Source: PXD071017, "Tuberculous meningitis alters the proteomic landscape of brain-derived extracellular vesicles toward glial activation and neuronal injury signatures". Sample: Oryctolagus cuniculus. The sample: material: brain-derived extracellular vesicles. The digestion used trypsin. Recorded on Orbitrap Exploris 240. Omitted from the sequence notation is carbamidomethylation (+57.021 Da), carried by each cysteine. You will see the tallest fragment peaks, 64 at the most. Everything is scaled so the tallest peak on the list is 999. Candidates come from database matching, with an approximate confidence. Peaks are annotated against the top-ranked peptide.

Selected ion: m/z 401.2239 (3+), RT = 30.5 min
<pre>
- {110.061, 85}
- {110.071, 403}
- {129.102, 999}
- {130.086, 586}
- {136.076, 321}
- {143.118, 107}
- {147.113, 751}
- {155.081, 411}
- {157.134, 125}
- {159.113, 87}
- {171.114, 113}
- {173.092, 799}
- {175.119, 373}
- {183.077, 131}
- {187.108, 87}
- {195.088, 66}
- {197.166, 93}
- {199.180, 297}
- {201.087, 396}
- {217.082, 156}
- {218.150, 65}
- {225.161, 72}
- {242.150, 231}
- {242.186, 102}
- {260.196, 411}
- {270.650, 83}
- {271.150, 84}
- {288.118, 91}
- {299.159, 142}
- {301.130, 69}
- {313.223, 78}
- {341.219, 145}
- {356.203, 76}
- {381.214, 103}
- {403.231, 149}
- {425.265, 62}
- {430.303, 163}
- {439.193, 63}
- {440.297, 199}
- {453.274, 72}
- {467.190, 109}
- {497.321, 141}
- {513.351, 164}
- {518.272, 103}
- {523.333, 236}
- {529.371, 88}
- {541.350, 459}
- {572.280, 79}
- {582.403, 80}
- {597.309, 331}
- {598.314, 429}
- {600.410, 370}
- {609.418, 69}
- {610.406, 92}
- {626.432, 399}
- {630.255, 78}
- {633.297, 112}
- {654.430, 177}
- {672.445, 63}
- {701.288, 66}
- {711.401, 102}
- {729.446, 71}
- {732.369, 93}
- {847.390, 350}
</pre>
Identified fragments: {"y1-H2O+": 129.102, "y1+": 147.113, "y1-NH3+": 130.086, "imm. H": 110.071, "y7+": 847.390, "imm. Y": 136.076, "y5+": 633.297, "DVDH internal": 467.190, "y4+": 518.272, "y3+": 381.214, "b2+": 242.186, "y6+": 732.369, "b2-NH3+": 225.161, "b4-NH3+": 453.274, "y2+": 218.150}
Proposed peptides: {"KLIDVDHYAK": "near certain, 99%"}
Precursor mass error: -0.3 ppm
Bond coverage: 8 of 9
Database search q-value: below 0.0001
Species: Oryctolagus cuniculus
Residues whose order the peaks leave open: K1-L2